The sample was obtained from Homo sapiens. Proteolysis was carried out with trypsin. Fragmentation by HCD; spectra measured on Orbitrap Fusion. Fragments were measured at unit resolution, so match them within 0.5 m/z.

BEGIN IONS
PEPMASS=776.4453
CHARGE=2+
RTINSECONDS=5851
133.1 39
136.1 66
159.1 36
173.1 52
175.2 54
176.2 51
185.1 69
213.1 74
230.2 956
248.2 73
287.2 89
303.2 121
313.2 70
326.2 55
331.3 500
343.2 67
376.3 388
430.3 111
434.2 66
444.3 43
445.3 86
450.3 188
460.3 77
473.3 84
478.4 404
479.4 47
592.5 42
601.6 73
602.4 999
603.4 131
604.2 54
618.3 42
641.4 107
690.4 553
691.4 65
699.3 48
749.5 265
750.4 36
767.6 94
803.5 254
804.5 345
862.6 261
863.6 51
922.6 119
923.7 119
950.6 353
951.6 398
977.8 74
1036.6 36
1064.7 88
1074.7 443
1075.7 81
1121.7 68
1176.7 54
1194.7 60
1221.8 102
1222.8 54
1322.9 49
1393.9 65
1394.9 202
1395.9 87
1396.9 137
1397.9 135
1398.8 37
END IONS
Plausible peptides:
1) [+229.1629]-TFPDLFPEK[+229.1629]: 99%
Chemical formula: C69[13C]8H116N12[15N]2O19
Monoisotopic mass: 1550.8750 Da
Protein: Large ribosomal subunit protein uL23m (MRPL23, Q16540)
Taxon: Homo sapiens
Residues the ladder does not order: P3-D4, P7-E8
Interpreted peaks:
303.2 a1
331.3 b1
376.3 y1
450.3 a2
460.3 b2-18
478.4 b2
479.4 b2 isotope
602.4 y3
603.4 y3 isotope
690.4 b4
691.4 b4 isotope
749.5 y4
750.4 y4 isotope
767.6 precursor-18(2+)
803.5 b5
862.6 y5
863.6 y5 isotope
922.6 a6
950.6 b6
1074.7 y7
1075.7 y7 isotope
1176.7 b8
1221.8 y8
1222.8 y8 isotope